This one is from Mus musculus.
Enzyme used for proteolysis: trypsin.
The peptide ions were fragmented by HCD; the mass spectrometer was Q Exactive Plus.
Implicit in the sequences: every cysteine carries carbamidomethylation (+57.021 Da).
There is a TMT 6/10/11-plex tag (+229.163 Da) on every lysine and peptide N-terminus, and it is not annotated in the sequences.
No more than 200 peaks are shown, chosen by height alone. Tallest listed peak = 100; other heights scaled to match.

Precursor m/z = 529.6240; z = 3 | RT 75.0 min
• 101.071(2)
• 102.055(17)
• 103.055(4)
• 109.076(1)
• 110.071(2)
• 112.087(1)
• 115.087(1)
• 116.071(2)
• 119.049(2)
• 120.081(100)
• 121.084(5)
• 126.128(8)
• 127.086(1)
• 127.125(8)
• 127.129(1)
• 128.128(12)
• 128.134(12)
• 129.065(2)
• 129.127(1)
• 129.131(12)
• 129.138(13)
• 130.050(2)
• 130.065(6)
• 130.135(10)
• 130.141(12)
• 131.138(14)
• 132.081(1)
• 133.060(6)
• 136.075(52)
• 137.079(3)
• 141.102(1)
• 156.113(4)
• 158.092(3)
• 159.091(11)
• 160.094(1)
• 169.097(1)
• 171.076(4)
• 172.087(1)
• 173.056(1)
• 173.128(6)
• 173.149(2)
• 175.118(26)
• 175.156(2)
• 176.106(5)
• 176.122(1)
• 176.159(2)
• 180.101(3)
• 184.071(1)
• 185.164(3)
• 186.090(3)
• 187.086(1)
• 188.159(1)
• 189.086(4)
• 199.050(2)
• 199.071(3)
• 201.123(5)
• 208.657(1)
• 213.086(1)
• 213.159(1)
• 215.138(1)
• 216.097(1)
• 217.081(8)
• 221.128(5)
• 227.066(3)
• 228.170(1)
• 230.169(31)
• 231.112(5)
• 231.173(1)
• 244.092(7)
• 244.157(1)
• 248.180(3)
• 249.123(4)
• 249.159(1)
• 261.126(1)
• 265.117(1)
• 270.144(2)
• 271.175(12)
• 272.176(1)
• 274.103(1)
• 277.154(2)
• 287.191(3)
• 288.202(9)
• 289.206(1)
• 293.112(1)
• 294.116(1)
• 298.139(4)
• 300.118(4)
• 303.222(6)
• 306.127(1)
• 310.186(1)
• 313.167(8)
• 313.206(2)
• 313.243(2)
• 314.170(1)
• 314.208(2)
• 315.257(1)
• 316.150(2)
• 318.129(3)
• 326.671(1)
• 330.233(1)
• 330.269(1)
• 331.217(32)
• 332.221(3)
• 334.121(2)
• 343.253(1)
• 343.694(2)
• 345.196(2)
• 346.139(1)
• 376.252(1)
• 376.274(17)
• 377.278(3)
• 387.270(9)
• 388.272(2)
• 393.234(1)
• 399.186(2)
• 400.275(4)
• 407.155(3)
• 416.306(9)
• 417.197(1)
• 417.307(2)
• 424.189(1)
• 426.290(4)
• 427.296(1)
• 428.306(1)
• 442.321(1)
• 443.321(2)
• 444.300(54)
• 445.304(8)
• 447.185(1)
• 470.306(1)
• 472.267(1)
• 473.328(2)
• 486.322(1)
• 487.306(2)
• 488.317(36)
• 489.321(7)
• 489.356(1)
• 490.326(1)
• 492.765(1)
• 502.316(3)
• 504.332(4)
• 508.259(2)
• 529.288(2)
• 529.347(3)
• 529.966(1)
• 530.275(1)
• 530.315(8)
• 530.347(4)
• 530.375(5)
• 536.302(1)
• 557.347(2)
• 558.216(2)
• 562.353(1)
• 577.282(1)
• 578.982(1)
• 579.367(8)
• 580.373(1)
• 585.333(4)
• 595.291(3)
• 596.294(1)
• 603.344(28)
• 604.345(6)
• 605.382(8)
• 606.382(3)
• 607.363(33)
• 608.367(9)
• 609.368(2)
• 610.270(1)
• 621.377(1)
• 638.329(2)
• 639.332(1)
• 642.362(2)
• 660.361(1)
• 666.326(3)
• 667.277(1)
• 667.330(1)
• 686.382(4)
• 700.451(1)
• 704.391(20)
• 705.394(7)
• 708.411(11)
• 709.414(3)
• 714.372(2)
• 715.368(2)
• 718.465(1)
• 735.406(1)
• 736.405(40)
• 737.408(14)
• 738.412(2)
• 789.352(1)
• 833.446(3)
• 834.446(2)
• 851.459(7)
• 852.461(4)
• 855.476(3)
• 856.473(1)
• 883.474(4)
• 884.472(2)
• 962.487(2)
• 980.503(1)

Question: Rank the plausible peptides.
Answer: TIYEFTDTVIR (firm)

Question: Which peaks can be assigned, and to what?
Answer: 102.055 -> immonium E | 112.087 -> immonium R-NH3 | 120.081 -> immonium F | 121.084 -> immonium F isotope | 126.128 -> reporter ion | 127.125 -> reporter ion | 127.129 -> reporter ion | 128.128 -> reporter ion | 128.134 -> reporter ion | 129.127 -> reporter ion | 129.131 -> reporter ion | 129.138 -> reporter ion | 130.135 -> reporter ion | 130.141 -> reporter ion | 131.138 -> reporter ion | 136.075 -> immonium Y | 137.079 -> immonium Y isotope | 158.092 -> y1-NH3 | 173.128 -> int(TV-CO) | 175.118 -> y1 | 176.122 -> y1 isotope | 185.164 -> int(VI-CO) | 189.086 -> int(TD-CO) | 199.071 -> int(TD-H2O) | 201.123 -> int(TV) | 213.159 -> int(VI) | 217.081 -> int(TD) | 221.128 -> int(FT-CO) | 230.169 -> intact tag | 231.112 -> int(FT-H2O) | 231.173 -> intact tag isotope | 249.123 -> int(FT) | 249.159 -> int(IY-CO) | 265.117 -> int(YE-CO) | 271.175 -> y2-NH3 | 272.176 -> y2-NH3 isotope | 277.154 -> int(IY) | 288.202 -> y2 | 289.206 -> y2 isotope | 293.112 -> int(YE) | 298.139 -> int(DTV-H2O) | 300.118 -> int(TDT-H2O) | 303.222 -> a1 | 314.208 -> int(TVI) | 316.150 -> int(DTV) | 318.129 -> int(TDT) | 331.217 -> b1 | 332.221 -> b1 isotope | 343.694 -> y6-H2O++ | 387.270 -> y3 | 388.272 -> y3 isotope | 416.306 -> a2 | 417.197 -> int(TDTV) | 417.307 -> a2 isotope | 426.290 -> b2-H2O | 427.296 -> b2-H2O isotope | 444.300 -> b2 | 445.304 -> b2 isotope | 470.306 -> y4-H2O | 488.317 -> y4 | 489.321 -> y4 isotope | 490.326 -> y4 2nd isotope | 579.367 -> a3 | 580.373 -> a3 isotope | 585.333 -> y5-H2O | 603.344 -> y5 | 604.345 -> y5 isotope | 607.363 -> b3 | 608.367 -> b3 isotope | 609.368 -> b3 2nd isotope | 686.382 -> y6-H2O | 704.391 -> y6 | 705.394 -> y6 isotope | 708.411 -> a4 | 709.414 -> a4 isotope | 736.405 -> b4 | 737.408 -> b4 isotope | 738.412 -> b4 2nd isotope | 833.446 -> y7-H2O | 834.446 -> y7-H2O isotope | 851.459 -> y7 | 852.461 -> y7 isotope | 855.476 -> a5 | 856.473 -> a5 isotope | 883.474 -> b5 | 884.472 -> b5 isotope | 962.487 -> y8-H2O | 980.503 -> y8

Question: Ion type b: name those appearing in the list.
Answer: b1, b2, b3, b4 and b5.